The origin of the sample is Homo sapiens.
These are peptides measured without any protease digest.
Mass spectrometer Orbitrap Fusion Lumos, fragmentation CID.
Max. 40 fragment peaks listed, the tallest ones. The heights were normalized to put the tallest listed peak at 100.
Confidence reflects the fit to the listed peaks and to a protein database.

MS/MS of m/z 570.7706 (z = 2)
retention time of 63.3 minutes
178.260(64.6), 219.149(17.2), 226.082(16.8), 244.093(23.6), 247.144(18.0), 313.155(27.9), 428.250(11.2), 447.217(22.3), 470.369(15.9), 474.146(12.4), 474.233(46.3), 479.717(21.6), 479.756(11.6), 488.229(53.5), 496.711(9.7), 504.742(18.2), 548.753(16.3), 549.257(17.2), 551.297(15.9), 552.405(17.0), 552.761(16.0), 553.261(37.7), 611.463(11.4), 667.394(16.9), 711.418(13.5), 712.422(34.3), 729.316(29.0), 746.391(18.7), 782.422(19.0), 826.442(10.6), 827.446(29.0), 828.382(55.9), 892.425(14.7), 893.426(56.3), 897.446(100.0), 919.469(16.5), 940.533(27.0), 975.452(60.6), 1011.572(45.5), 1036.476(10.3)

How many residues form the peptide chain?
It contains 9 residues.

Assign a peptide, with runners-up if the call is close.
NEDDVRVFF, 99%

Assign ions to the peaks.
219.149 internal-VF-CO; 226.082 b2-H2O; 244.093 b2; 247.144 internal-VF; 313.155 y2; 474.146 b4; 479.717 b8-NH3++; 488.229 b8++; 504.742 y8-H2O++; 551.297 y4-NH3; 667.394 y5; 729.316 b6; 782.422 y6; 828.382 b7; 897.446 y7; 975.452 b8

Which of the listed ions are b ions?
b2, b4, b6, b7 and b8.

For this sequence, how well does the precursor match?
Taking 570.7696 as the calculated m/z, the error equals +1.7 ppm.

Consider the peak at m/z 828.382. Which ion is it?
The m/z 828.382 peak is b7, meaning the first 7 residues (NEDDVRV), charge 1+.

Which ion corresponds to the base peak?
The peak at m/z 897.446 comes from y7, that is, the last 7 residues (DDVRVFF), charge 1+.